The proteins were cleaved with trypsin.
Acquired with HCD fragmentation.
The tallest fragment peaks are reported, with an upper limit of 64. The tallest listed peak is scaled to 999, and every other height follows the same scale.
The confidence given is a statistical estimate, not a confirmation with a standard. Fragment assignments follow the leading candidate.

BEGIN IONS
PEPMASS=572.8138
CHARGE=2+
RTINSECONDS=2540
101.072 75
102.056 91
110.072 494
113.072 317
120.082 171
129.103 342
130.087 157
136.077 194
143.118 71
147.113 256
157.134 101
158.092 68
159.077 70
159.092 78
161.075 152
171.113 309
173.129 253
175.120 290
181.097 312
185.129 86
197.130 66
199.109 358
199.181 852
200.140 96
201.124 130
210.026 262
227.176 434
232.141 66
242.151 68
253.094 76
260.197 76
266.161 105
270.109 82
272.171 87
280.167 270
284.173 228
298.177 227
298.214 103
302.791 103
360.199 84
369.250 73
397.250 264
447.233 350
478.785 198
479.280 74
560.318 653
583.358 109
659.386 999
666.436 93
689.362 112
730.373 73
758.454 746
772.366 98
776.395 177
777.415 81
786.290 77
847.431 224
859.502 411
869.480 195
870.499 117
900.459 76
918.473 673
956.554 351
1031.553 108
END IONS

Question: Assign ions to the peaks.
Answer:
175.120 → y1 +R
232.141 → y2 +G
360.199 → y3 +Q
447.233 → y4 +S
560.318 → y5 +I
659.386 → y6 +V
758.454 → y7 +V
859.502 → y8 +T
956.554 → y9 +P
478.785 → y9^2
158.092 → y1-NH3
161.075 → a2
280.167 → int PTV-H2O
298.177 → int PTV
101.072 → imm. Q

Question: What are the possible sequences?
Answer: {"GMPTVVISQGR": "99%"}

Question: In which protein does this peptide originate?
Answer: Dihydropyrimidinase-related protein 4 (Dpysl4, Q62951, Rattus norvegicus), residues 433 to 443.

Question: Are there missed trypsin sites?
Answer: Missed sites: 0.

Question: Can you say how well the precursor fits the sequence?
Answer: Calculated m/z 572.8108 implies an error of +5.3 ppm.

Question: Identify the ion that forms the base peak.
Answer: m/z 659.386 is y6: the last 6 residues (VISQGR), charge 1+.